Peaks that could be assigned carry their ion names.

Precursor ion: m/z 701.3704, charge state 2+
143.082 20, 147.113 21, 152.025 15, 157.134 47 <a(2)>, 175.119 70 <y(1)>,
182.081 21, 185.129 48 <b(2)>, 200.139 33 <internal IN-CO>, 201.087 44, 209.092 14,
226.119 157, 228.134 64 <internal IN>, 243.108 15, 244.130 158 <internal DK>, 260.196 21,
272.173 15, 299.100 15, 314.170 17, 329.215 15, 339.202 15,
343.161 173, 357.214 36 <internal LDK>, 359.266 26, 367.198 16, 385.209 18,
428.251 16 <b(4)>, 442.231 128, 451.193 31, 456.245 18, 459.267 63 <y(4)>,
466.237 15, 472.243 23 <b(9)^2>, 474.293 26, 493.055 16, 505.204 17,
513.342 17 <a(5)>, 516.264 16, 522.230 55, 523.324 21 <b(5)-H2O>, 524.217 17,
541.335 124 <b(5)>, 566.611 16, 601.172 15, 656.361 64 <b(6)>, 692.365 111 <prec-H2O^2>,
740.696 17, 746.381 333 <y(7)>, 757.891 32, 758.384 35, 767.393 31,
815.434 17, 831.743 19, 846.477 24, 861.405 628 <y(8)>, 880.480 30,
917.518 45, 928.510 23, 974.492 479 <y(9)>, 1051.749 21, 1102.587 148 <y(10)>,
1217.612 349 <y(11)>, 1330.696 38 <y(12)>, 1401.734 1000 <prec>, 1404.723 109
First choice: ALDKLDGTEINGR
Match probability: 0.99
Modifications: none
Formula: C58H100N18O22
Monoisotopic mass: 1400.7260 Da
Intensity explained: 73%
Bonds covered: 8 of 12

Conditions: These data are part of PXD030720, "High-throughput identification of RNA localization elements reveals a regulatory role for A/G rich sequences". Material from Mus musculus was analysed. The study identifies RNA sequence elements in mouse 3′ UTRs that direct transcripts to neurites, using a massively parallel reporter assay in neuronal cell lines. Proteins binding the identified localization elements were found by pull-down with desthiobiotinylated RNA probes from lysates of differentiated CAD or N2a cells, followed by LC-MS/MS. Conditions of this sample: material: RNA pull-down eluate from differentiated neuronal cell lysate; extract: desthiobiotinylated RNA affinity purification. Digest: trypsin. MS instrument: Q Exactive HF. The peak lists were processed by MaxQuant, which moves fragments of known charge to their 1+ m/z.